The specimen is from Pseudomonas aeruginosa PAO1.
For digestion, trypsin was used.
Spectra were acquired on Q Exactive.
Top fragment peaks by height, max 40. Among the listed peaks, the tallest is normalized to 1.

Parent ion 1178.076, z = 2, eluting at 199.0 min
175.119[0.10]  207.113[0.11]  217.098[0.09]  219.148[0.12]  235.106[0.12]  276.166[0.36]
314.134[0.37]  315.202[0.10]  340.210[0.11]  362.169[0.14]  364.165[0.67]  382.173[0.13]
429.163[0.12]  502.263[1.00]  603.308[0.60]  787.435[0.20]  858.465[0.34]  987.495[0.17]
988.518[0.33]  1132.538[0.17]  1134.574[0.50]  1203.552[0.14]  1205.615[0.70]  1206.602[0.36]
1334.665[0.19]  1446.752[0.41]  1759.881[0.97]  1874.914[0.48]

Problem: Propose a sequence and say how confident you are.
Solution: FSFVDPTDLQAFEAALTPETR (near certain)

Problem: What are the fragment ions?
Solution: 175.119 (y1), 207.113 (a2), 217.098 (b2-H2O), 235.106 (b2), 276.166 (y2), 314.134 (internal DPT), 362.169 (internal FVD), 364.165 (b3-H2O), 382.173 (b3), 429.163 (internal DPTD), 502.263 (y4), 603.308 (y5), 787.435 (y7), 858.465 (y8), 1132.538 (b10-H2O), 1134.574 (y10), 1203.552 (b11-H2O), 1205.615 (y11), 1446.752 (y13), 1759.881 (y16), 1874.914 (y17)

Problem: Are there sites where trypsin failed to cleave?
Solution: Missed cleavages: none.

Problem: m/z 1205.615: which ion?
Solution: m/z 1205.615 corresponds to y11, i.e. the last 11 residues (AFEAALTPETR), charge 1+.

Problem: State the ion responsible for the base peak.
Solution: Ion: y4. m/z: 502.263. Corresponds to the last 4 residues (PETR), charge 1+.